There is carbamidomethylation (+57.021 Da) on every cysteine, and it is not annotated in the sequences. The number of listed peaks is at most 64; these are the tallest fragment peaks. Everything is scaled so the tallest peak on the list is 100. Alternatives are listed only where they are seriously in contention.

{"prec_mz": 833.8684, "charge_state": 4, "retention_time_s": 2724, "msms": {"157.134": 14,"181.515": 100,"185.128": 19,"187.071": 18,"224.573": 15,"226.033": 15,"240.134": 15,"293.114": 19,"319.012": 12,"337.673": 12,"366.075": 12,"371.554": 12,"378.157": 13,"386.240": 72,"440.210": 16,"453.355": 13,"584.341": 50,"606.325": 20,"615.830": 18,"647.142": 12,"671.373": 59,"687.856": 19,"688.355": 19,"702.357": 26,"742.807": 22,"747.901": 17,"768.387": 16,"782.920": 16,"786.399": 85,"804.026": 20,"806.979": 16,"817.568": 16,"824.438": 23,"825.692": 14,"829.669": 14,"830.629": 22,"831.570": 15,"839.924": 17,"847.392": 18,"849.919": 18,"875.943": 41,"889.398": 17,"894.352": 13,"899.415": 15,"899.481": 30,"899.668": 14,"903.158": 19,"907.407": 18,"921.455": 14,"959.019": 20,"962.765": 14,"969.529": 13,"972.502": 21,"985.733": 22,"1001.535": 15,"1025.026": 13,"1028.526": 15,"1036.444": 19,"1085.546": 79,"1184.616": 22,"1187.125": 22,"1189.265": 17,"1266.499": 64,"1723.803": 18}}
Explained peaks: 386.240 y(4)+, 584.341 y(6)+ +PT, 671.373 y(7)+ +S, 786.399 y(8)+ +D, 899.481 y(9)+ +L, 1028.526 y(10)+ +E, 1085.546 y(11)+ +G, 1184.616 y(12)+ +V, 185.128 b(2)+ +AL, 907.407 b(8)+, 1036.444 b(9)+ +E, 1266.499 b(11)+ +DD, 768.387 y(8)-H2O+, 157.134 a(2)+, 240.134 internal PAA
Top hit: ALAEEETYEDDFAADGYEEVGELDSPTPAAK, 0.90
Modifications: none
Intensity explained: 38%
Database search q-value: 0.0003
From protein: Uncharacterized protein (CHLRE_09g389150v5, A0A2K3DDM6)
Position in protein: 549-579
Organism: Chlamydomonas reinhardtii
Residues whose order the peaks leave open: A1-L2, A3-Y8, F12-E19, P26-T27, P28-K31

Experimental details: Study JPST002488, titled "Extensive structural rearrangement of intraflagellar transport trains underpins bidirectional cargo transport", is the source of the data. Sample: Chlamydomonas reinhardtii. Experimental condition: strain: CC-4422 (dhc1b-3, mt+); genotype: dhc1b-3 temperature-sensitive dynein-2 heavy chain mutant; material: cilia; treatment: 34 °C for 10 hours, in situ DSSO cross-linking; medium: Tris-acetate-phosphate (TAP); extract: DSSO cross-linked peptides, size exclusion chromatography fraction; fraction: SEC B2. Enzyme: trypsin. Instrument | Orbitrap Eclipse.